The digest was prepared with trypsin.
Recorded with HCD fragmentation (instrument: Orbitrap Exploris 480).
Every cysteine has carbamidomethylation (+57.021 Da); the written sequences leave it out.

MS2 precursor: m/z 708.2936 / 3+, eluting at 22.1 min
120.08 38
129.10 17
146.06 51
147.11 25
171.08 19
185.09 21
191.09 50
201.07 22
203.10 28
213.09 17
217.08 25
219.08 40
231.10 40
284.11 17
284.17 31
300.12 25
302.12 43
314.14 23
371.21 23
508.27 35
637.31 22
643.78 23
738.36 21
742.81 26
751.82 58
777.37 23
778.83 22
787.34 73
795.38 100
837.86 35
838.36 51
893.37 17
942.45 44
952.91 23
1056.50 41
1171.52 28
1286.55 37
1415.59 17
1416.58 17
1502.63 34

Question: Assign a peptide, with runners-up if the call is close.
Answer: MSTETASEDDNFGTEHSHK (99%)

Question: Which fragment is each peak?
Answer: y7 795.38; y14²⁺ 787.34; y13²⁺ 751.82; y15²⁺+i 838.36; a2 191.09; y8 942.45; b3-H2O 302.12; y9 1056.50; b2 219.08; int TE 231.10; immonium F 120.08; y11 1286.55; y4 508.27; y15²⁺ 837.86; y13 1502.63; y2 284.17; y10 1171.52; int TE-CO 203.10; y13-H2O²⁺ 742.81; int SE 217.08; y1 147.11; y17²⁺ 952.91; y3 371.21; y11²⁺ 643.78; y7-H2O 777.37; b2-H2O 201.07; y5 637.31; y14-NH3²⁺ 778.83; y6 738.36; y16-H2O²⁺ 893.37; y1-H2O 129.10; int TE-H2O 213.09; y12+i 1416.58; y12 1415.59